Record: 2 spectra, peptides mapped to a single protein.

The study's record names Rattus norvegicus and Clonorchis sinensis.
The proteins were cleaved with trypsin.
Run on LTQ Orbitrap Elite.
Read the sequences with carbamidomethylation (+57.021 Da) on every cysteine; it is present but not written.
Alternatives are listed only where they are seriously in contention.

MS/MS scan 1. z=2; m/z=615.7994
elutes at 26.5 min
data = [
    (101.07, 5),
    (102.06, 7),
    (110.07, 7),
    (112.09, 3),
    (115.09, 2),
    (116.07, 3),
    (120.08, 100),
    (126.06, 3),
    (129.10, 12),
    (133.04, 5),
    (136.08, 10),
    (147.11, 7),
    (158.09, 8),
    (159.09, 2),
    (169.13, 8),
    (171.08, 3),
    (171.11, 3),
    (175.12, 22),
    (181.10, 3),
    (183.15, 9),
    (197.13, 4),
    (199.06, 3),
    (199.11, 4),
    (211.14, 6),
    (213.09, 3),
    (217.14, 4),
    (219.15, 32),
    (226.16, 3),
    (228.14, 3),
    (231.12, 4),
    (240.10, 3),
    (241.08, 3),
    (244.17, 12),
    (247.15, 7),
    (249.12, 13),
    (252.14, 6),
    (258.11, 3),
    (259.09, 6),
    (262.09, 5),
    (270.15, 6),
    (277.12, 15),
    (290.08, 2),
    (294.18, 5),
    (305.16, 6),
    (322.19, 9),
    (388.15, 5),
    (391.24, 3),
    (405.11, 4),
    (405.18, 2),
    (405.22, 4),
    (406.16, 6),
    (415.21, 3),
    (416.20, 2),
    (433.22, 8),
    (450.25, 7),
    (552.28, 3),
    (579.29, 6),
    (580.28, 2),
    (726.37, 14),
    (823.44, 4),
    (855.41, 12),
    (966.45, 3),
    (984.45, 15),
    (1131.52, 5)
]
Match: VFEEFEQFR - confident
Assigned peaks: 101.07 imm Q, 102.06 imm E, 112.09 imm R-NH3, 120.08 imm F, 158.09 y1-NH3, 175.12 y1, 219.15 a2, 240.10 EQ-H2O internal, 241.08 EE-H2O internal, 247.15 b2, 249.12 FE-CO internal, 258.11 EQ internal, 259.09 EE internal, 277.12 FE internal, 305.16 y2-NH3, 322.19 y2, 388.15 FEE-H2O internal, 405.18 FEQ internal, 406.16 FEE internal, 450.25 y3, 579.29 y4, 726.37 y5, 855.41 y6, 966.45 y7-H2O, 984.45 y7, 1131.52 y8

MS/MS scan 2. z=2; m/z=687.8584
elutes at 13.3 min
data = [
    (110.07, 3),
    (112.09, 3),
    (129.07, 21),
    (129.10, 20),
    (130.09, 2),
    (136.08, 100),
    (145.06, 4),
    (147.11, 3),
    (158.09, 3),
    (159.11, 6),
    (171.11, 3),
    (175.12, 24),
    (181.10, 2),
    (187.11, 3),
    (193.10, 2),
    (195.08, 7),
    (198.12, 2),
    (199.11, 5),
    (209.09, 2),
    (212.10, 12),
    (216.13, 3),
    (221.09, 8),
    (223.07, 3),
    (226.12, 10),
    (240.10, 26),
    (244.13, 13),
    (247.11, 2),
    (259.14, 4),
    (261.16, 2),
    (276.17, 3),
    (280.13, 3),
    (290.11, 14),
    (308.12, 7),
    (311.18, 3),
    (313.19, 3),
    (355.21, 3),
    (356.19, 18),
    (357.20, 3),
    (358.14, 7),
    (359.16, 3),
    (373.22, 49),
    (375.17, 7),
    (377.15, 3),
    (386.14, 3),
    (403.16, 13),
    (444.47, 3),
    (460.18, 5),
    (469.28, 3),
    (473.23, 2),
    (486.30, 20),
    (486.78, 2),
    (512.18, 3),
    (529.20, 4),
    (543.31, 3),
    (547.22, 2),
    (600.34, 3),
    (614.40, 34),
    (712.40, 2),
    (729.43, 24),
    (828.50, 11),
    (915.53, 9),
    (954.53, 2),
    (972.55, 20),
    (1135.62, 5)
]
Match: [Gln->pyro-Glu]-QQYGSVDKLPTR - confident
Assigned peaks: 112.09 imm R-NH3, 136.08 imm Y, 145.06 GS internal, 158.09 y1-NH3, 159.11 SV-CO internal, 171.11 PT-CO internal, 175.12 y1, 181.10 PT-H2O internal, 187.11 SV internal, 193.10 YG-CO internal, 199.11 PT internal, 212.10 a2, 216.13 DK-CO internal, 221.09 YG internal, 223.07 b2-NH3, 240.10 b2, 244.13 DK internal, 259.14 y2-NH3, 276.17 y2, 290.11 YGS-H2O internal, 308.12 YGS internal, 355.21 y3-H2O, 356.19 y3-NH3, 359.16 GSVD internal, 373.22 y3, 375.17 a3, 386.14 b3-NH3, 403.16 b3, 460.18 b4, 469.28 y4-NH3, 486.30 y4, 486.78 y9^2, 529.20 b5-H2O, 547.22 b5, 614.40 y5, 712.40 y6-NH3, 729.43 y6, 828.50 y7, 915.53 y8, 954.53 y9-H2O, 972.55 y9, 1135.62 y10

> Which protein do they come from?
Pyruvate carboxylase (CSKR_100146, A0A8T1LZE6, Clonorchis sinensis).

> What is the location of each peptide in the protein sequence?
VFEEFEQFR (1023-1031), QQYGSVDKLPTR (1032-1043).

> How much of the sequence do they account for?
2% of the protein: 21 of 1185 residues.